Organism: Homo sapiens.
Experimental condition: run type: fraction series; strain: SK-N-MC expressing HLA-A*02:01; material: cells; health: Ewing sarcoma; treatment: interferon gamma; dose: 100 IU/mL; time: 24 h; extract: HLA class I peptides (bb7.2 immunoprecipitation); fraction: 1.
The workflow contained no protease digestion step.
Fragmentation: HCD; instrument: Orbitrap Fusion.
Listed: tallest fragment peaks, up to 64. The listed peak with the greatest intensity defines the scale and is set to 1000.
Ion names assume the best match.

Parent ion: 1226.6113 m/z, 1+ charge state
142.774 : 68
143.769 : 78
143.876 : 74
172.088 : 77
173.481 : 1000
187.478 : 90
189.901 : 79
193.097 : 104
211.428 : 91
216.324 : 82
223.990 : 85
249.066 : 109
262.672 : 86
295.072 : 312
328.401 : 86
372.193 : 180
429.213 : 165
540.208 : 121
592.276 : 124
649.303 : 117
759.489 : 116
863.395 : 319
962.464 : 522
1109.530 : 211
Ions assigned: 372.193 -> b3 +(pyro)-QLF, 429.213 -> b4 +G, 592.276 -> b5 +Y, 649.303 -> b6 +G, 863.395 -> b8 +DV, 962.464 -> b9 +V, 1109.530 -> b10 +F
Match: (pyro)-QLFGYGDVVFV (very high, 99%)
Modified residues: cyclisation to pyroglutamate on the N-terminus | Molecular formula: C61H83N11O16 | Calculated mass: 1225.6019 Da | Precursor mass error: +1.7 ppm | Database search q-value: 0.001 | Species: Homo sapiens